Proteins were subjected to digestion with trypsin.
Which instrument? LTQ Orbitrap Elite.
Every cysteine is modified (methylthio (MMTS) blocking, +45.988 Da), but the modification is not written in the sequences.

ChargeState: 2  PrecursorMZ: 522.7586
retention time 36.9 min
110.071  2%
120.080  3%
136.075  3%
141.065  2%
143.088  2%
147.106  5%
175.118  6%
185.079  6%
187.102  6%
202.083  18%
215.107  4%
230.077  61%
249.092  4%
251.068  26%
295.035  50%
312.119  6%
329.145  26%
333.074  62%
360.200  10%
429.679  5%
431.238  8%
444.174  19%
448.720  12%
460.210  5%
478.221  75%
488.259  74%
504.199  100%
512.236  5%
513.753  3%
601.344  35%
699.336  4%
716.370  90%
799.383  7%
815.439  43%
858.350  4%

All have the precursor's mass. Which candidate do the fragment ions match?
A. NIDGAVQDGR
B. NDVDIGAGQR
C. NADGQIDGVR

Choice B (NDVDIGAGQR).

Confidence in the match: near certain
Peak assignments: 175.118 = y1; 360.200 = y3; 431.238 = y4; 488.259 = y5; 601.344 = y6; 716.370 = y7; 815.439 = y8; 230.077 = b2; 329.145 = b3; 444.174 = b4; 312.119 = b3-NH3; 202.083 = a2; 513.753 = parent-H2O^2